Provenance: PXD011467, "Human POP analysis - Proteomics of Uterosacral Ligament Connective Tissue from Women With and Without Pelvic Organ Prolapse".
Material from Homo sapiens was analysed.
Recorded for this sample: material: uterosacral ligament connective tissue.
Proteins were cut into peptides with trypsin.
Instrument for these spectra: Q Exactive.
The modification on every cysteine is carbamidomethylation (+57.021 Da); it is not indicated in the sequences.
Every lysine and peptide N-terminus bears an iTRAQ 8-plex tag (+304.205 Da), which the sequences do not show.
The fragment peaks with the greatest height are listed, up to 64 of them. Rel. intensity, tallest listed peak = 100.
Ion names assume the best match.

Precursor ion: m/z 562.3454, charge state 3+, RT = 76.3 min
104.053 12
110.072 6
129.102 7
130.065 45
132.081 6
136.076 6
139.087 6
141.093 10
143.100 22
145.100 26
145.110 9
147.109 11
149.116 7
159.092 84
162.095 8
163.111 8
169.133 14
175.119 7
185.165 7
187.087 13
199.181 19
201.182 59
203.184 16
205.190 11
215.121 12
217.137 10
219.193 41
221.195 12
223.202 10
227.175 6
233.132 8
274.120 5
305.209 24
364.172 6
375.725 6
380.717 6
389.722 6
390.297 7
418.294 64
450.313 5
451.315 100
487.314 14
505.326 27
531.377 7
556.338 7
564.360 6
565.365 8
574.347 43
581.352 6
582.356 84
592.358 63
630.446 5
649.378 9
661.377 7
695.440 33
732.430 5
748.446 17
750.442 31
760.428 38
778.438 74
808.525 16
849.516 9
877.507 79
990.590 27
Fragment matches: Imm-M = 104.053; Imm-W = 159.092; internal LL-CO = 199.181; internal LL = 227.175; internal SW = 274.120; cleaved tag = 305.209; a1 = 390.297; b1 = 418.294; y1 = 451.315; b2-H2O = 487.314; b2 = 505.326; precursor-H2O(3+) = 556.338; a3 = 564.360; b3-H2O = 574.347; y2 = 582.356; b3 = 592.358; y3 = 695.440; a4 = 750.442; b4-H2O = 760.428; b4 = 778.438; y4 = 808.525; b5 = 877.507; b6 = 990.590
Shortlist:
* LSSWVLLMK: firm, 99%
Mods: only the fixed ones; Protein's organism: Homo sapiens; Neutral mass: 1684.014 Da; Order not shown by the fragments: none